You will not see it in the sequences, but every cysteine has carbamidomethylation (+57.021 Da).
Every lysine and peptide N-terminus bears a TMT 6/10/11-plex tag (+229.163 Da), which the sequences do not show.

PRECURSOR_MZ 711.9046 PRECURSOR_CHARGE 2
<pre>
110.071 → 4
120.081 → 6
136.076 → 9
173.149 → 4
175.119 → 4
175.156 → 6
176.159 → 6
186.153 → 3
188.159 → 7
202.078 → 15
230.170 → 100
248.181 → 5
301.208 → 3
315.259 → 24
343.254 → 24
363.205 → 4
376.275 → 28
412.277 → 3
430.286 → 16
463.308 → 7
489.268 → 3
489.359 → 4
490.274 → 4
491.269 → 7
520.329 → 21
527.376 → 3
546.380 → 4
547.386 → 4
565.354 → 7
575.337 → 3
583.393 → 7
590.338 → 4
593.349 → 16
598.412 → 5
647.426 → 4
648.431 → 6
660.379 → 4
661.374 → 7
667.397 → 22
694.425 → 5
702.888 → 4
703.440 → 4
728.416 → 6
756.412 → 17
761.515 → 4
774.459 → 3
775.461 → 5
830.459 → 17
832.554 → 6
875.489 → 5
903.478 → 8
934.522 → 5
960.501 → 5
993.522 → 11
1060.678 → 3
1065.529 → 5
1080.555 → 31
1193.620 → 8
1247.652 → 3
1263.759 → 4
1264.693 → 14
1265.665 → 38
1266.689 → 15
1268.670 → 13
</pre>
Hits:
1) ISYYFGSK (firm)
Intensity explained: 59%; Bond coverage: 7 of 7; Measured neutral mass: 1421.795 Da; Peptide ends: one end was not made by the enzyme; Order not shown by the fragments: none
Peak identities:
<pre>
110.071 → 4 = none
120.081 → 6 = F immonium
136.076 → 9 = Y immonium
173.149 → 4 = none
175.119 → 4 = none
175.156 → 6 = none
176.159 → 6 = none
186.153 → 3 = none
188.159 → 7 = none
202.078 → 15 = none
230.170 → 100 = cleaved tag
248.181 → 5 = none
301.208 → 3 = none
315.259 → 24 = a1+
343.254 → 24 = b1+
363.205 → 4 = none
376.275 → 28 = y1+
412.277 → 3 = b2-H2O+
430.286 → 16 = b2+
463.308 → 7 = y2+
489.268 → 3 = none
489.359 → 4 = none
490.274 → 4 = none
491.269 → 7 = none
520.329 → 21 = y3+
527.376 → 3 = none
546.380 → 4 = none
547.386 → 4 = none
565.354 → 7 = a3+
575.337 → 3 = b3-H2O+
583.393 → 7 = none
590.338 → 4 = none
593.349 → 16 = b3+
598.412 → 5 = none
647.426 → 4 = none
648.431 → 6 = none
660.379 → 4 = none
661.374 → 7 = none
667.397 → 22 = y4+
694.425 → 5 = none
702.888 → 4 = none
703.440 → 4 = none
728.416 → 6 = a4+
756.412 → 17 = b4+
761.515 → 4 = none
774.459 → 3 = none
775.461 → 5 = none
830.459 → 17 = y5+
832.554 → 6 = none
875.489 → 5 = a5+
903.478 → 8 = b5+
934.522 → 5 = none
960.501 → 5 = b6+
993.522 → 11 = y6+
1060.678 → 3 = none
1065.529 → 5 = none
1080.555 → 31 = y7+
1193.620 → 8 = none
1247.652 → 3 = none
1263.759 → 4 = none
1264.693 → 14 = none
1265.665 → 38 = none
1266.689 → 15 = none
1268.670 → 13 = none
</pre>

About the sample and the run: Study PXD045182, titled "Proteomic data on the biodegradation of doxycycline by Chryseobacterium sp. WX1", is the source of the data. The sample is from Chryseobacterium sp. P567. Conditions of this sample: strain: WX1; material: cells; time: 24 h; medium: doxycycline degradation medium. Cleaved with trypsin. Instrument used: Orbitrap Exploris 480. Fragmentation used: HCD.